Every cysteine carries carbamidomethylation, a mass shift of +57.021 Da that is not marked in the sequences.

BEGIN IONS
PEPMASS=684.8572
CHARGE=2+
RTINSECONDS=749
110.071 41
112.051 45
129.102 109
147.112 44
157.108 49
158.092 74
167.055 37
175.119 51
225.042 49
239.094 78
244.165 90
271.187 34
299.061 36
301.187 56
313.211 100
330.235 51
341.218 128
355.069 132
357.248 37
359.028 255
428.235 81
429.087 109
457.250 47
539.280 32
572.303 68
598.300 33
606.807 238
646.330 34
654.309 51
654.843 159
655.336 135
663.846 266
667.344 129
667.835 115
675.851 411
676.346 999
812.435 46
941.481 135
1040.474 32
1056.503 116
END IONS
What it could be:
#1 RRDEAAAAAGAGPR (confidence 0.90)
Modified residues: none
Chemical formula: C54H93N23O19
Mass error: -1.4 ppm
Backbone bonds with an ion: 6 of 13
From protein: Intracellular hyaluronan-binding protein 4 (HABP4, Q5JVS0)
Species: Homo sapiens
Matched peaks:
y1	175.119
y5	457.250
y10	812.435
y11	941.481
y12	1056.503
y13(2+)	606.807
b2	313.211
b3	428.235
y1-18	157.108
y1-17	158.092
y13-17(2+)	598.300
parent-18(2+)	675.851
parent-17(2+)	676.346

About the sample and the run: Taxon: Homo sapiens. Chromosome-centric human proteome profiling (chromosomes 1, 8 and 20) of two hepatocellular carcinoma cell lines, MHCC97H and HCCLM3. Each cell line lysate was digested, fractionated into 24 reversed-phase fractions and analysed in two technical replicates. Sample conditions: run type: fraction series; strain: MHCC97H; material: cells; health: hepatocellular carcinoma; method: Q Exactive, data-dependent LC-MS/MS. Ion dissociation was performed by HCD.